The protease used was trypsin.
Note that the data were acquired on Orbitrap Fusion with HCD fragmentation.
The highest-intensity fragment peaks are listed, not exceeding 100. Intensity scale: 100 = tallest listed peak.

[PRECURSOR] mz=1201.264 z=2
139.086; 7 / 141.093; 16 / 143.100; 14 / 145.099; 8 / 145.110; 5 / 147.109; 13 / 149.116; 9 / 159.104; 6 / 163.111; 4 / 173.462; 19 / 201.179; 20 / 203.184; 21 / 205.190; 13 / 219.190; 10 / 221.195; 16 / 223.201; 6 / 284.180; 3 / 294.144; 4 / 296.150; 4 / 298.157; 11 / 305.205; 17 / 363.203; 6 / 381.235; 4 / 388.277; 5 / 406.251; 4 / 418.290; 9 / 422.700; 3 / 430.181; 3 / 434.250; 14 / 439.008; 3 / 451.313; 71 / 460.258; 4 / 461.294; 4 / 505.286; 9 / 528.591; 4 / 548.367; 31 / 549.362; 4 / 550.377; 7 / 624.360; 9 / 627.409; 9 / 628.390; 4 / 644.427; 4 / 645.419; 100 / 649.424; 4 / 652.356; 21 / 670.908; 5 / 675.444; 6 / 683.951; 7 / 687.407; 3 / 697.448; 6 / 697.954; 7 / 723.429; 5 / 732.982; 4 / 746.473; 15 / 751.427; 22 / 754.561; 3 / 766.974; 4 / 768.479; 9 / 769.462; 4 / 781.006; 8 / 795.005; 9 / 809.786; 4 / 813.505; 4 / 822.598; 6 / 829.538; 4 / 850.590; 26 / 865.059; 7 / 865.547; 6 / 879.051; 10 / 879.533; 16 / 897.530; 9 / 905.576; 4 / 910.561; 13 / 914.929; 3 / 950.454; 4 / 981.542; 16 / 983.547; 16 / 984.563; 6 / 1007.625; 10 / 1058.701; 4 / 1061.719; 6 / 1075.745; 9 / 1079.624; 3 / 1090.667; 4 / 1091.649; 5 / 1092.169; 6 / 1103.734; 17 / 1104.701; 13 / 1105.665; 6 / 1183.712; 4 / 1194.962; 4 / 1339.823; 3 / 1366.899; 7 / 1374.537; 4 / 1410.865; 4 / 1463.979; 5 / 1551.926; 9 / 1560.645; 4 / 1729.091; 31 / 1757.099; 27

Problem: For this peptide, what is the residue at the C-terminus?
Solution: Lysine (K)

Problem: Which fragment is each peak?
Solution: y1 +K(+304.21) at 451.313, y2 +P at 548.367, y3 +P at 645.419, y5 +PA at 813.505, y6 +P at 910.561, y7 +P at 1007.625, y12 at 1551.926, b1 +(+304.21)-L at 418.290, b2 +K(+304.21) at 850.590, b4 +PR at 1103.734, b7^2 +PPP at 697.954, b8^2 +P at 746.473, b9^2 +P at 795.005, b11 +PA at 1757.099, b11^2 at 879.051, y3-H2O at 627.409, y3-NH3 at 628.390, a2 at 822.598, a4 at 1075.745, a11 at 1729.091

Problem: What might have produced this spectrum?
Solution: (+304.21)-LK(+304.21)PRPPPPPPAPPK(+304.21), probability 0.99

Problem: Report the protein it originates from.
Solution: Titin (A0A480SN35), residues 5702 to 5715.

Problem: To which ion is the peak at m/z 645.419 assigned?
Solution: The ion y3 accounts for m/z 645.419: the last 3 residues (PPK), charge 1+.

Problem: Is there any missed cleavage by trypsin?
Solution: No missed sites.